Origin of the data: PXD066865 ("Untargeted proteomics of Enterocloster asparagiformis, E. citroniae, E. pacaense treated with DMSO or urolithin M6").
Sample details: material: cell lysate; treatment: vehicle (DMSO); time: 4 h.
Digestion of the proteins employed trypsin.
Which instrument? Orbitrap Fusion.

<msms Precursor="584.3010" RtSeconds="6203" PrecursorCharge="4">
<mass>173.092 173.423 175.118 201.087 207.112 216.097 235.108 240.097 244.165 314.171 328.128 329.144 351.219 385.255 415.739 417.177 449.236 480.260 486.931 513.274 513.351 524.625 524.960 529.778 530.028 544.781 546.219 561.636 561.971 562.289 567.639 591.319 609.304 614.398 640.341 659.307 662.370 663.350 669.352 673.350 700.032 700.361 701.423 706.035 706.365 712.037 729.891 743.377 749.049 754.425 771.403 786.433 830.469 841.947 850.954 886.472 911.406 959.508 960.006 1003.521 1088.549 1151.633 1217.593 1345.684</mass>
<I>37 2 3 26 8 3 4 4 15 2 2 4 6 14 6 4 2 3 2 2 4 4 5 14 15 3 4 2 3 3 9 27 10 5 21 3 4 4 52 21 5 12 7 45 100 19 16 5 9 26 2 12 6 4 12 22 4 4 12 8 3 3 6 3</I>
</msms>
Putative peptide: AEQSFAELLKEEEESTKPIR (99%)
Chemical formula: C101H164N26O37
Theoretical neutral mass: 2333.1751 Da
Precursor error: -0.1 ppm
Intensity explained: 59%
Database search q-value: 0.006
Termini: one end was not made by the enzyme
Peak identities: 173.092: a2, 175.118: y1, 201.087: b2, 207.112: int(SF-CO), 216.097: int(QS), 235.108: int(SF), 314.171: int(AEL), 329.144: b3, 351.219: y6^2, 385.255: y3, 415.739: y7^2, 449.236: y11^3, 480.260: y8^2, 486.931: y12^3, 513.351: y4, 524.625: y13^3, 524.960: y13^3 13C, 544.781: y9^2, 546.219: b5-NH3, 567.639: y14^3, 591.319: y15^3, 609.304: y10^2, 614.398: y5, 640.341: y16^3, 669.352: y17^3, 673.350: y11^2, 701.423: y6, 712.037: y18^3, 729.891: y12^2, 786.433: y13^2, 830.469: y7, 841.947: y14-H2O^2, 850.954: y14^2, 886.472: y15^2, 959.508: y8, 960.006: y16^2, 1003.521: y17^2, 1088.549: y9, 1217.593: y10, 1345.684: y11